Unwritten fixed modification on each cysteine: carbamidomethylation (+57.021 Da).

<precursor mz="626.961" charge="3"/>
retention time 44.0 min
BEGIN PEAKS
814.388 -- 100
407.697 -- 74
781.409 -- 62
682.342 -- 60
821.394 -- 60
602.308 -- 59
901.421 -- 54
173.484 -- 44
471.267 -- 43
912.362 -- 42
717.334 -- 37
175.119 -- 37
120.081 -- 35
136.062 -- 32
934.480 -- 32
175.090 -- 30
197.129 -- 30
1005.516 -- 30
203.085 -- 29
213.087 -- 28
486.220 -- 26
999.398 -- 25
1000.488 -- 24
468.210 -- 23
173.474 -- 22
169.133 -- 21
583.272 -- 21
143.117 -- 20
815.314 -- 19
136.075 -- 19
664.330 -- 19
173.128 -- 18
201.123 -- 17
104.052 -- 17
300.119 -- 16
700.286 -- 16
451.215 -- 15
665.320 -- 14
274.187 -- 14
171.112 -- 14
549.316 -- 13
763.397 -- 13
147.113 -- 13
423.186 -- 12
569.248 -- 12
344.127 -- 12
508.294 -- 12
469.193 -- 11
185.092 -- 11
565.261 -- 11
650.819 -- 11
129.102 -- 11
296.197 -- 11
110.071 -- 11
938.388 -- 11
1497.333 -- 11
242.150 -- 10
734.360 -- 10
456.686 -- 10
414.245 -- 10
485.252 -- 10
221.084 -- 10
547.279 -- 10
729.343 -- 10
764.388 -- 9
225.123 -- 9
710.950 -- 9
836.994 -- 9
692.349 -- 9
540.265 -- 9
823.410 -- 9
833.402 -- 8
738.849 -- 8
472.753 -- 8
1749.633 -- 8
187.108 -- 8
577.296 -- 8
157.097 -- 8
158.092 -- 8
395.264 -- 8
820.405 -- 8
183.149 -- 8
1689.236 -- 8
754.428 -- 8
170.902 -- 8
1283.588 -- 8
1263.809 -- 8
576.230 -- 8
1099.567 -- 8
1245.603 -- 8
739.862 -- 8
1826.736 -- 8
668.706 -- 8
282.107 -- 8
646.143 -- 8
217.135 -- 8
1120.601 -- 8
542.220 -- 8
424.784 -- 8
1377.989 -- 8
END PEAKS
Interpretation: QLEDPVVVSPDMGGVT(+79.97)R
Chance of being right: 98%
Next best: n/a
Mods: phosphorylation on T16
Bond coverage: 11 of 16
Organism: Alicyclobacillus acidoterrestris
Order taken from the database: Q1-L2, E3-D4, G13-T16
Explained peaks:
mz,ion
104.05,M immonium
129.10,GV-CO internal
157.10,GV internal
158.09,y1-NH3
169.13,PV-CO internal
175.12,y1
185.09,SP internal
187.11,VS internal
197.13,PV internal
213.09,DP internal
225.12,b2-NH3
242.15,b2
282.11,SPD-H2O internal
296.20,PVV internal
300.12,SPD internal
344.13,PDM internal
395.26,PVVV internal
407.70,y8-H3PO4²⁺
414.25,y4-H3PO4
451.22,y9-H3PO4²⁺
456.69,y8²⁺
468.21,b4-H2O
469.19,b4-NH3
471.27,y5-H3PO4
486.22,b4
565.26,b5-H2O
569.25,y5
583.27,b5
602.31,y6-H3PO4
664.33,b6-H2O
665.32,b6-NH3
682.34,b6
700.29,y6
717.33,y7-H3PO4
763.40,b7-H2O
764.39,b7-NH3
781.41,b7
814.39,y8-H3PO4
815.31,y7
901.42,y9-H3PO4
912.36,y8
999.40,y9
1000.49,y10-H3PO4
1099.57,y11-H3PO4

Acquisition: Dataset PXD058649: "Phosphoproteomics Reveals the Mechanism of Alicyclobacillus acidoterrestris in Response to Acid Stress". organism=Alicyclobacillus acidoterrestris. Recorded for this sample: material: cells; medium: AAM medium. Proteins were subjected to digestion with trypsin. Acquisition details: instrument Q Exactive HF, fragmentation HCD.